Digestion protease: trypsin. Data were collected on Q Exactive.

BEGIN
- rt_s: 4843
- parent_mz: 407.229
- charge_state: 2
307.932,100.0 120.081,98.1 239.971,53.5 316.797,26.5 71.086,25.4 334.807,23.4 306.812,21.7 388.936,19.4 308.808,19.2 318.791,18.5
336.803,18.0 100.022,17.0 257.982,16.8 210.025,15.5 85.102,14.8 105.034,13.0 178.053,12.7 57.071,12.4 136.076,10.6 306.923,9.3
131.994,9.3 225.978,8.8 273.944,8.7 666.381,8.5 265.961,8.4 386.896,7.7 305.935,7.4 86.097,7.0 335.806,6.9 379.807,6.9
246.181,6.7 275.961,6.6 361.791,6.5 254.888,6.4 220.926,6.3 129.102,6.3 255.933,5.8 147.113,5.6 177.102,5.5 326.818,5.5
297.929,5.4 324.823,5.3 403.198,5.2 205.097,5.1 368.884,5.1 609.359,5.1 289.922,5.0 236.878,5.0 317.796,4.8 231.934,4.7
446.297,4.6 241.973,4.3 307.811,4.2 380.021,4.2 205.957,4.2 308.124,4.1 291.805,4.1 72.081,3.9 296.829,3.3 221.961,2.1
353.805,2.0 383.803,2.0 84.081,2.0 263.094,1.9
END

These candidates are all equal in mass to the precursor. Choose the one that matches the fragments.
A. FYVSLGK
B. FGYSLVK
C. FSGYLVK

B, i.e. FGYSLVK.

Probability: 0.98
Ion assignments: 120.081 [F immonium]; 136.076 [Y immonium]; 666.381 [y6]; 86.097 [L/I immonium]; 246.181 [y2]; 129.102 [y1-18]; 147.113 [y1]; 177.102 [a2]; 205.097 [b2]; 609.359 [y5]; 446.297 [y4]; 308.124 [int(GYS)]; 72.081 [V immonium]; 84.081 [K-17 immonium]